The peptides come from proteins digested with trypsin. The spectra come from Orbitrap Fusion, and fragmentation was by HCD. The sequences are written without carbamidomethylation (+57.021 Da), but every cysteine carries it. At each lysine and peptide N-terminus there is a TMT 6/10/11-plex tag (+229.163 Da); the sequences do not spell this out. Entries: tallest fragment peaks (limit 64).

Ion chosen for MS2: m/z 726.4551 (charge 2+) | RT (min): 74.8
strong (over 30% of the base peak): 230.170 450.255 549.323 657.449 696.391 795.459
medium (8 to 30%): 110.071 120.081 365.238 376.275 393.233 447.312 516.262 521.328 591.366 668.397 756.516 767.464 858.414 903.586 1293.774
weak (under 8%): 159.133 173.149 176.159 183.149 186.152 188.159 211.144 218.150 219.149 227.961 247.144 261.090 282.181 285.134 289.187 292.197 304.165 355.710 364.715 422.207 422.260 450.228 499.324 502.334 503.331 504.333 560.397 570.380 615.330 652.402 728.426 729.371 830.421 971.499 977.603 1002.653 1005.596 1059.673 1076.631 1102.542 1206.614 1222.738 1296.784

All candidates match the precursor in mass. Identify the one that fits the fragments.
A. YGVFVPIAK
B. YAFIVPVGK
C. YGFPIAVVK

YGVFVPIAK, candidate A. Compare the matched b and y ions: 15 for A, 4 for B and 6 for C.

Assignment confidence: high, 99%
What each peak is:
  376.275 y1
  447.312 y2
  560.397 y3
  657.449 y4
  756.516 y5
  903.586 y6
  1002.653 y7
  1059.673 y8
  393.233 b1
  450.255 b2
  549.323 b3
  696.391 b4
  795.459 b5
  1005.596 b7
  1076.631 b8
  365.238 a1
  422.260 a2
  521.328 a3
  668.397 a4
  767.464 a5
  977.603 a7
  183.149 internal PI-28
  211.144 internal PI
  219.149 internal VF-28
  247.144 internal VF
  282.181 internal PIA
  304.165 internal GVF
  120.081 imm(F)
  230.170 whole tag